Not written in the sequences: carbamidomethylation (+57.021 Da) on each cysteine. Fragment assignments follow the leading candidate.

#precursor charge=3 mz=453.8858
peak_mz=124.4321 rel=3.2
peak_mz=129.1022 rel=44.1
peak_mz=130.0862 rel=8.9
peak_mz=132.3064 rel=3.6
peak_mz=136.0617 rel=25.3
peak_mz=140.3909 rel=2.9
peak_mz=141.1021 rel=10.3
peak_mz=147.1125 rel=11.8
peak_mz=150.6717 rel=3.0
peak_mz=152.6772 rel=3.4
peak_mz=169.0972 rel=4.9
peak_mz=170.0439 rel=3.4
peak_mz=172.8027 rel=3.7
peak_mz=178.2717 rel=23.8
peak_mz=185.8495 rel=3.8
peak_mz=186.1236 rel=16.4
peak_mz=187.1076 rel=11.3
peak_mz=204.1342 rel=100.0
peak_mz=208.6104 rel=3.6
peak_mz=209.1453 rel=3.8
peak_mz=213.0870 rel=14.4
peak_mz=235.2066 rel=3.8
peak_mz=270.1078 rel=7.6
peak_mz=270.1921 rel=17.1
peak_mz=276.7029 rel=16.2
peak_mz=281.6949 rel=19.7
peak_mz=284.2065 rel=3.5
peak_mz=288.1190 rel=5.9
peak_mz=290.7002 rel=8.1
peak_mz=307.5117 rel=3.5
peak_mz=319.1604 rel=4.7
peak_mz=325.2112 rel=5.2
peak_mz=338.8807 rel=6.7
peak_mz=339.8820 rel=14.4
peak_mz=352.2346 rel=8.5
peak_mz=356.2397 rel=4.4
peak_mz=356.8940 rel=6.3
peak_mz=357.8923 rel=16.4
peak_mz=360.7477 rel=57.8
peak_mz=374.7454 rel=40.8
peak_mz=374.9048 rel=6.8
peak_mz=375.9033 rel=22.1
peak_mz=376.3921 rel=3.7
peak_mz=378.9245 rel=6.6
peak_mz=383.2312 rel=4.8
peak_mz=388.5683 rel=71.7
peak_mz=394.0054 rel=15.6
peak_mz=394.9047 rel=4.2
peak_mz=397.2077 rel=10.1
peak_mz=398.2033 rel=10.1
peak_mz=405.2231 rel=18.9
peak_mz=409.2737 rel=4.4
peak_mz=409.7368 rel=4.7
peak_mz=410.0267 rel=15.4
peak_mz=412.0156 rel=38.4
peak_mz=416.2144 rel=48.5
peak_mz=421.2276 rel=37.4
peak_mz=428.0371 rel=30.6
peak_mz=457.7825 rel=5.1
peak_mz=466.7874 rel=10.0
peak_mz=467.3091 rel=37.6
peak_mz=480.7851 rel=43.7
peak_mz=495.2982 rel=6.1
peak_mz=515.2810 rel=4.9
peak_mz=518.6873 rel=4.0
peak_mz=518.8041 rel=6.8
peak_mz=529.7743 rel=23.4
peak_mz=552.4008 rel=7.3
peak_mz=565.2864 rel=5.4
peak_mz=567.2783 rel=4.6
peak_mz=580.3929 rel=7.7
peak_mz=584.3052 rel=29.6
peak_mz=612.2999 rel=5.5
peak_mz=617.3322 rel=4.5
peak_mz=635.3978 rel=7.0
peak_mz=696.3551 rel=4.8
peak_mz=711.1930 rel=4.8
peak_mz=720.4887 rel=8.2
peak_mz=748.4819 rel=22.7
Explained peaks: [(147.1125, "y1"), (204.1342, "y2"), (319.1604, "y3"), (416.2144, "y4"), (208.6104, "y4^2+"), (515.2810, "y5"), (270.1921, "b2"), (565.2864, "b4"), (129.1022, "y1-18"), (130.0862, "y1-17"), (186.1236, "y2-18"), (187.1076, "y2-17"), (398.2033, "y4-18"), (584.3052, "y6-98"), (467.3091, "b4-98"), (580.3929, "b5-98"), (290.7002, "b5-98^2+"), (529.7743, "b9-98^2+"), (421.2276, "parent-98^3+"), (270.1078, "int(PDG)")]
Top candidate: RLS[Phospho]KIS[Phospho]VPDGK
Confidence: 99%
Could also be: n/a
PTMs: phosphorylation on S3 and phosphorylation on S6; Elemental formula: C52H96N16O22P2; Theoretical neutral mass: 1358.6360 Da; Backbone bonds with an ion: 7 of 10; Neutral mass: 1358.636 Da

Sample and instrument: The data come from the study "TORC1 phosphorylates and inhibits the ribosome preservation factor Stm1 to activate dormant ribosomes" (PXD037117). Species in the dataset: Saccharomyces cerevisiae and Homo sapiens. Conditions of this sample: extract: phosphopeptides (Fe(III)-IMAC enrichment). Instrument of acquisition: Orbitrap Fusion Lumos.